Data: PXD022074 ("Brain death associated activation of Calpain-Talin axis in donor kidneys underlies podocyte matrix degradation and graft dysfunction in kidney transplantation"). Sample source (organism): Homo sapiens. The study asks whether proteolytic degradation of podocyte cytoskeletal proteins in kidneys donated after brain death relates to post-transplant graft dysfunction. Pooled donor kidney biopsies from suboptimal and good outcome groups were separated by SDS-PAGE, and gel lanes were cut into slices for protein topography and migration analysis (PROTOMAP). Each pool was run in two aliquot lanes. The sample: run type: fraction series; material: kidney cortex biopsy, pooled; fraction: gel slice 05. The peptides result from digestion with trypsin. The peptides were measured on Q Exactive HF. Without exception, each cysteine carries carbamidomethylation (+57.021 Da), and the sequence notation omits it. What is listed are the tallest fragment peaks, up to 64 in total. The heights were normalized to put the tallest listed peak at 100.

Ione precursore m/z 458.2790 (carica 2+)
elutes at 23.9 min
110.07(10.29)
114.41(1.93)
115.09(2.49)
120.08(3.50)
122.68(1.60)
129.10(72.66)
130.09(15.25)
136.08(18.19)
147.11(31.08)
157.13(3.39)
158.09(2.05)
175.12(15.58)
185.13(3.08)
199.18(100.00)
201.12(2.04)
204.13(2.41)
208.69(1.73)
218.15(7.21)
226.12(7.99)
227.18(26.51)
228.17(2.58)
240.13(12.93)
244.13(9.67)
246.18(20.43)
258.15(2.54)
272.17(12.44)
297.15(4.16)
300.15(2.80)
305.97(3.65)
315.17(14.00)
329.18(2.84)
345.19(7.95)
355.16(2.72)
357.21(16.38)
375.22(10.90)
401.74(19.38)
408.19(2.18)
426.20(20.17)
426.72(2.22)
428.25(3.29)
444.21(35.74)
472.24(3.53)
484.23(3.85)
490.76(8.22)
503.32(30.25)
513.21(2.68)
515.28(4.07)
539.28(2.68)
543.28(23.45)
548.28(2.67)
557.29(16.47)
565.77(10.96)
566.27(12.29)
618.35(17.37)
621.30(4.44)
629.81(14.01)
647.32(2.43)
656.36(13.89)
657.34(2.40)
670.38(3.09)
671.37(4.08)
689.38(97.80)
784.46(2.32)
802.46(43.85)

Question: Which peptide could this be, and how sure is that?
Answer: {"ILADKEVK": "99%"}

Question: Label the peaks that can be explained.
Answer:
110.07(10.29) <?>
114.41(1.93) <?>
115.09(2.49) <?>
120.08(3.50) <?>
122.68(1.60) <?>
129.10(72.66) <y1-H2O>
130.09(15.25) <y1-NH3>
136.08(18.19) <?>
147.11(31.08) <y1>
157.13(3.39) <int. LA-CO>
158.09(2.05) <?>
175.12(15.58) <?>
185.13(3.08) <int. LA>
199.18(100.00) <a2>
201.12(2.04) <?>
204.13(2.41) <?>
208.69(1.73) <?>
218.15(7.21) <?>
226.12(7.99) <?>
227.18(26.51) <b2>
228.17(2.58) <y2-H2O>
240.13(12.93) <int. KE-H2O>
244.13(9.67) <int. DK>
246.18(20.43) <y2>
258.15(2.54) <int. KE>
272.17(12.44) <?>
297.15(4.16) <?>
300.15(2.80) <int. LAD>
305.97(3.65) <?>
315.17(14.00) <int. ADK>
329.18(2.84) <?>
345.19(7.95) <y6 2+>
355.16(2.72) <?>
357.21(16.38) <y3-H2O>
375.22(10.90) <y3>
401.74(19.38) <y7 2+>
408.19(2.18) <?>
426.20(20.17) <?>
426.72(2.22) <?>
428.25(3.29) <int. LADK>
444.21(35.74) <int. ADKE>
472.24(3.53) <int. DKEV>
484.23(3.85) <?>
490.76(8.22) <?>
503.32(30.25) <y4>
513.21(2.68) <?>
515.28(4.07) <?>
539.28(2.68) <?>
543.28(23.45) <?>
548.28(2.67) <?>
557.29(16.47) <?>
565.77(10.96) <?>
566.27(12.29) <?>
618.35(17.37) <y5>
621.30(4.44) <?>
629.81(14.01) <?>
647.32(2.43) <?>
656.36(13.89) <?>
657.34(2.40) <?>
670.38(3.09) <b6>
671.37(4.08) <y6-H2O>
689.38(97.80) <y6>
784.46(2.32) <y7-H2O>
802.46(43.85) <y7>

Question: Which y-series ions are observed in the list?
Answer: y1, y2, y3, y4, y5, y6 and y7.

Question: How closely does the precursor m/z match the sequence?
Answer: The error is -0.3 ppm, given a calculated m/z of 458.2791.